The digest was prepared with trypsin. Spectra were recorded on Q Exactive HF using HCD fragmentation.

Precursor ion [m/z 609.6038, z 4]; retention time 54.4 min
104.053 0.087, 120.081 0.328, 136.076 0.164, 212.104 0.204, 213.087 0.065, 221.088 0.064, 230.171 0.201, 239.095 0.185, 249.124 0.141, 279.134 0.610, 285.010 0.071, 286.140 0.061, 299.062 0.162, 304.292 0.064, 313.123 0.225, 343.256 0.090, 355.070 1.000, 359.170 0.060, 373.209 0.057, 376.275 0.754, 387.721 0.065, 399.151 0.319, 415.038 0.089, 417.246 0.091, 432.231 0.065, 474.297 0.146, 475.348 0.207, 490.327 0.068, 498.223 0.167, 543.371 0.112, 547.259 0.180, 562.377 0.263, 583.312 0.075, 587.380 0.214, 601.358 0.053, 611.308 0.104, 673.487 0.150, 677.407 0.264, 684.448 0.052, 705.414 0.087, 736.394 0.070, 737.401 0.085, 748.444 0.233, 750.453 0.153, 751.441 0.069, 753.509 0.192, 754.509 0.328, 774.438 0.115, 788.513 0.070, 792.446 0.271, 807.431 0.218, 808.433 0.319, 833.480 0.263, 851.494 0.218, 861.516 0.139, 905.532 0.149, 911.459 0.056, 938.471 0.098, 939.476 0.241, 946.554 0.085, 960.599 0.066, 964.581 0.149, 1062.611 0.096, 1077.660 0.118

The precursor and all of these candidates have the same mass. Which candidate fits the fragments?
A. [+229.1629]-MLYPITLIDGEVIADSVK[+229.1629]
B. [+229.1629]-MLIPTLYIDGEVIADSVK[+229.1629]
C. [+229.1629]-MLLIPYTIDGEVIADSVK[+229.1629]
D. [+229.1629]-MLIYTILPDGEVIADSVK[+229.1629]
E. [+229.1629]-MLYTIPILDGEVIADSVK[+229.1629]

The answer is [+229.1629]-MLIYTILPDGEVIADSVK[+229.1629], option D.

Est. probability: 0.99
Peaks accounted for:
M immonium 104.053
Y immonium 136.076
intact tag 230.171
int. GEV 286.140
y1 376.275
int. PDGE 399.151
b2 474.297
y2 475.348
int. PDGEV 498.223
y3 562.377
b3 587.380
int. PDGEVI 611.308
y4 677.407
y5 748.444
b4 750.453
b5-H2O 833.480
b5 851.494
y6 861.516
b6-H2O 946.554
y7 960.599
b6 964.581
b7 1077.660